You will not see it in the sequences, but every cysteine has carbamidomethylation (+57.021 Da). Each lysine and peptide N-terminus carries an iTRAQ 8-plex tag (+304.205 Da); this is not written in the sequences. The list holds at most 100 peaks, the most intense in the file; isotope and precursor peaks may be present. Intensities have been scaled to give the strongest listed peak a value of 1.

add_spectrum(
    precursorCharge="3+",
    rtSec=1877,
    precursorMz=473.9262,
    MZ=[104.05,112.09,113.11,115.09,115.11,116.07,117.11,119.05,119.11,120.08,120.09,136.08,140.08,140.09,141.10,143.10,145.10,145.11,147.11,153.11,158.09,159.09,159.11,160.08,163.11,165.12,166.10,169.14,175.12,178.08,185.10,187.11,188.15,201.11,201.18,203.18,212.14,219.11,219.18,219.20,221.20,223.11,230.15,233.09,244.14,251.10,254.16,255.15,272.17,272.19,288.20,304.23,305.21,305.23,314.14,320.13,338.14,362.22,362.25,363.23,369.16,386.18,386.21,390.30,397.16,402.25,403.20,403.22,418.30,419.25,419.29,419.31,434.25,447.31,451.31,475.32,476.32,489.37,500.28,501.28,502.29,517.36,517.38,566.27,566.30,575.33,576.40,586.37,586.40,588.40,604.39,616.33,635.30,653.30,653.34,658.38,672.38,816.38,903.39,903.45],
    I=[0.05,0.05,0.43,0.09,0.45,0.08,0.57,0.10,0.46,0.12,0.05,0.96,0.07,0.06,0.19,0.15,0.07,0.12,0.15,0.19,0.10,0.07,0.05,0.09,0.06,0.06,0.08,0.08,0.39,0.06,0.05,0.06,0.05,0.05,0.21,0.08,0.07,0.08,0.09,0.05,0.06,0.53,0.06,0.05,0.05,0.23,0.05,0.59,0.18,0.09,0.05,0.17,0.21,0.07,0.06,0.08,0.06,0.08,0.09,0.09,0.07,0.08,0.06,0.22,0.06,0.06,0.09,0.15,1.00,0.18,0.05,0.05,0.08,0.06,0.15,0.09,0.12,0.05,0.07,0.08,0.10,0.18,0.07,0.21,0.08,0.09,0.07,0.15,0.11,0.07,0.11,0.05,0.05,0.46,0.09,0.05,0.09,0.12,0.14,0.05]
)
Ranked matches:
1. LVSYSYMPR (confidence 0.99)
Calculated mass: 1418.7535 Da
Mass error: +2.3 ppm
Share of listed intensity explained: 53%
Organism: Felis catus
Precursor neutral mass: 1418.757 Da
Fragment annotation:
175.12	y1
272.17	y2
566.27	y4
653.30	y5
903.39	y7
418.30	b1
517.36	b2
604.39	b3
158.09	y1-17
254.16	y2-18
255.15	y2-17
386.18	y3-17
635.30	y5-18
390.30	a1
489.37	a2
576.40	a3
187.11	internal VS
251.10	internal SY
320.13	internal SYS-18
338.14	internal SYS
104.05	M immonium
112.09	R-17 immonium
136.08	Y immonium
305.21	tag ion
113.11	reporter ion
115.11	reporter ion
117.11	reporter ion
119.11	reporter ion

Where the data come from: The sample is from Felis catus. The sample: time: 7 days post-infection. Digestion of the proteins employed trypsin. Acquisition was done on TripleTOF 5600.